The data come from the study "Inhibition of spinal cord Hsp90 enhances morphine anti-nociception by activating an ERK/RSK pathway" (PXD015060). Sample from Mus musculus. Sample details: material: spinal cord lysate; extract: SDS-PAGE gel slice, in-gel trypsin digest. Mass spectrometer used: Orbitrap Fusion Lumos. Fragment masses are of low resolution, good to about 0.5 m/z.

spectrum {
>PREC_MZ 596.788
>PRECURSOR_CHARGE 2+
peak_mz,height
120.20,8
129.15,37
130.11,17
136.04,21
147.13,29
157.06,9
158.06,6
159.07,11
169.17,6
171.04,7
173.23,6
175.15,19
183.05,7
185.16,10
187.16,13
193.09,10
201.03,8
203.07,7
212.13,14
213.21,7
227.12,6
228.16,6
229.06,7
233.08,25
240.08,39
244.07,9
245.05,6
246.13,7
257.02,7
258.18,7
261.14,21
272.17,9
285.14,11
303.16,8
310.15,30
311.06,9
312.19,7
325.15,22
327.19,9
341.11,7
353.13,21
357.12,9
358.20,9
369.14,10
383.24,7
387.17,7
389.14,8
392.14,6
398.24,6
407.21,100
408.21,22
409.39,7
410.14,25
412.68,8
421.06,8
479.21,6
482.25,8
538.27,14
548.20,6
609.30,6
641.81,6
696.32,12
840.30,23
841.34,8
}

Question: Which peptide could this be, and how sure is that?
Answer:
* (-nh3)-QQIGSSAMPYK (confident, 99%)

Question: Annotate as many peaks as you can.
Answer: 147.13 y1 | 310.15 y2 | 407.21 y3 | 538.27 y4 | 609.30 y5 | 696.32 y6 | 840.30 y8 | 240.08 b2 | 353.13 b3 | 410.14 b4 | 129.15 y1-H2O | 389.14 y3-H2O | 479.21 b5-H2O | 212.13 a2 | 325.15 a3 | 136.04 imm Y | 408.21 y3 13C | 841.34 y8 13C

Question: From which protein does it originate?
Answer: Adenylosuccinate lyase (Adsl, P54822), residues 285 to 295.

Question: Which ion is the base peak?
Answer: Peak m/z 407.21 -> y3: the last 3 residues (PYK), charge 1+.